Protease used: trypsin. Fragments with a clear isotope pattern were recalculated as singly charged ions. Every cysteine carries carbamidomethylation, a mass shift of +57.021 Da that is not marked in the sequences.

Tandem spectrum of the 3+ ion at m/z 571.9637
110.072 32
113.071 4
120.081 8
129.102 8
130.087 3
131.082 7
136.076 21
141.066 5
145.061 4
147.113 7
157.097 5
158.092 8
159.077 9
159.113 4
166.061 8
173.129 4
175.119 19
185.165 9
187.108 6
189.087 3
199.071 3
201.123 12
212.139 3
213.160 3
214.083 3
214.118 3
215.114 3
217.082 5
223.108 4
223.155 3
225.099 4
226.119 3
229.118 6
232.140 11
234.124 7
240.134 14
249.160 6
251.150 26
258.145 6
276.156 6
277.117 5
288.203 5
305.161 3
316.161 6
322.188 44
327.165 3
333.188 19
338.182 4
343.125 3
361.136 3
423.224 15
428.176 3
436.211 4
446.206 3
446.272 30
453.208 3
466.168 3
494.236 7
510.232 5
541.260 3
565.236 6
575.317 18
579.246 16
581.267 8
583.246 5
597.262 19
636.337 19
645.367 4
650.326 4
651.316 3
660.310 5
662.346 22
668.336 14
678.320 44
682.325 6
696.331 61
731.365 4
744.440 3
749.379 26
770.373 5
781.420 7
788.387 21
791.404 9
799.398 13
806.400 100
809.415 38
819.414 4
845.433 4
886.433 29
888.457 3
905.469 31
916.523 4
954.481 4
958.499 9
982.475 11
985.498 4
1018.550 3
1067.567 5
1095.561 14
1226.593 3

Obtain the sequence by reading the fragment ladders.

Converting the precursor at m/z 571.9637 (3+) to neutral mass gives 1712.869 Da.

y series, C-terminal residue first, counted from water plus a proton (19.018):
y1 175.119: +156.101 = R
y2 232.140: +57.021 = G
y3 333.188: +101.048 = T
y4 446.272: +113.084 = L/I
y5 575.317: +129.045 = E
y6 662.346: +87.029 = S
y7 749.379: +87.033 = S
y8 806.400: +57.021 = G
y9 905.469: +99.069 = V
y10 1018.550: +113.081 = L/I
Last y ion to whole peptide (MH+): 695.33 = an unassigned stretch

b ions: N-terminus first, starting mass one proton (1.007):
b2 251.150: +250.143 = a gap that may be H + L/I (this step gives no order)
b3 338.182: +87.032 = S
b4 453.208: +115.026 = D
b5 510.232: +57.024 = G
b6 597.262: +87.030 = S
b7 696.331: +99.069 = V
b8 809.415: +113.084 = L/I

That gives <gap 250.143>SDGSVLVGSSELTGR; these steps do not settle the rest. Leu and Ile weigh the same, so both are written L.

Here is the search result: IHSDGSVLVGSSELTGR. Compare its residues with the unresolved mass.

250.143 = IH (calculated 250.143)
Its calculated mass is 1712.869 Da, and the precursor gives 1712.869.

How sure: almost certain, 99%
Assignments: 110.072: immonium H | 129.102: int(VG-CO) | 131.082: int(TG-CO) | 141.066: int(TG-H2O) | 145.061: int(GS) | 157.097: int(VG) | 158.092: y1-NH3 | 159.077: int(TG) | 159.113: int(SV-CO) | 175.119: y1 | 185.165: int(VL-CO) | 187.108: int(SV) | 189.087: int(SE-CO) | 199.071: int(SE-H2O) | 213.160: int(VL) | 215.114: y2-NH3 | 217.082: int(SE) | 223.155: a2 | 225.099: int(HS) | 232.140: y2 | 251.150: b2 | 316.161: y3-NH3 | 333.188: y3 | 338.182: b3 | 361.136: int(GSSE) | 446.272: y4 | 453.208: b4 | 510.232: b5 | 575.317: y5 | 579.246: b6-H2O | 597.262: b6 | 662.346: y6 | 668.336: a7 | 678.320: b7-H2O | 696.331: b7 | 731.365: y7-H2O | 749.379: y7 | 781.420: a8 | 788.387: y8-H2O | 791.404: b8-H2O | 806.400: y8 | 809.415: b8 | 905.469: y9 | 1018.550: y10